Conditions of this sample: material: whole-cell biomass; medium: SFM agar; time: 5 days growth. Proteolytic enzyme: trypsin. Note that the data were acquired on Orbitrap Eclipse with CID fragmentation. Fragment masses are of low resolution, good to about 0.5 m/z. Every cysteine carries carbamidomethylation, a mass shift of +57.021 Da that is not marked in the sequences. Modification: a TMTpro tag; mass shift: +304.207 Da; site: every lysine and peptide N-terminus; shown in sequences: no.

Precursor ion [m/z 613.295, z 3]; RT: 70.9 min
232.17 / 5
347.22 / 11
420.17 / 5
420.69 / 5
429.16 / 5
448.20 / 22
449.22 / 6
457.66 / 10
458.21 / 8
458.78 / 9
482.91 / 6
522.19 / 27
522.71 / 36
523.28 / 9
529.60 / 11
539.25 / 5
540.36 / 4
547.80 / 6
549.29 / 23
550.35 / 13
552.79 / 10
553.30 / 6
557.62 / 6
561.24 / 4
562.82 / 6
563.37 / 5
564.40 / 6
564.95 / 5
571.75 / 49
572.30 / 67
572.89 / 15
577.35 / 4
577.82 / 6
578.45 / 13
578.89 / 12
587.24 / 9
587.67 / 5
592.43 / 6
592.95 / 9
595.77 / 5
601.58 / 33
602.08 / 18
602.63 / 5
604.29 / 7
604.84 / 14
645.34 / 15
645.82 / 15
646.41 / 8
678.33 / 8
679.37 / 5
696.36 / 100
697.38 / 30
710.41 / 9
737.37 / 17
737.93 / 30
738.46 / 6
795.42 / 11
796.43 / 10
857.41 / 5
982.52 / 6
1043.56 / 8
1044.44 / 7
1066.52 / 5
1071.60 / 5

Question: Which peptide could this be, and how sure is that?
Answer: GSCTFGEVFTTDGR
Match confidence: 99%

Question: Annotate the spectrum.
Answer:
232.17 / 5 y2
347.22 / 11 y3
420.17 / 5 ?
420.69 / 5 ?
429.16 / 5 ?
448.20 / 22 y4
449.22 / 6 ?
457.66 / 10 ?
458.21 / 8 ?
458.78 / 9 ?
482.91 / 6 ?
522.19 / 27 ?
522.71 / 36 b7 2+
523.28 / 9 ?
529.60 / 11 ?
539.25 / 5 ?
540.36 / 4 ?
547.80 / 6 ?
549.29 / 23 y5
550.35 / 13 ?
552.79 / 10 ?
553.30 / 6 ?
557.62 / 6 ?
561.24 / 4 ?
562.82 / 6 b8-H2O 2+
563.37 / 5 ?
564.40 / 6 ?
564.95 / 5 y10 2+
571.75 / 49 b8 2+
572.30 / 67 ?
572.89 / 15 ?
577.35 / 4 ?
577.82 / 6 ?
578.45 / 13 ?
578.89 / 12 ?
587.24 / 9 ?
587.67 / 5 ?
592.43 / 6 ?
592.95 / 9 ?
595.77 / 5 ?
601.58 / 33 ?
602.08 / 18 ?
602.63 / 5 ?
604.29 / 7 ?
604.84 / 14 ?
645.34 / 15 b9 2+
645.82 / 15 ?
646.41 / 8 ?
678.33 / 8 y6-H2O
679.37 / 5 ?
696.36 / 100 y6
697.38 / 30 y6 isotope
710.41 / 9 b4
737.37 / 17 b11-H2O 2+
737.93 / 30 ?
738.46 / 6 ?
795.42 / 11 y7
796.43 / 10 ?
857.41 / 5 b5
982.52 / 6 ?
1043.56 / 8 b7
1044.44 / 7 ?
1066.52 / 5 ?
1071.60 / 5 ?

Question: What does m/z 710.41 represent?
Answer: m/z 710.41: b4, the first 4 residues (GSCT), charge 1+.

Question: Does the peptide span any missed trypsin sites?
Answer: There are none.

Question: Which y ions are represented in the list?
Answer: y2, y3, y4, y5, y6, y7 and y10.

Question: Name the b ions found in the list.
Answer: b4, b5, b7, b8 and b9.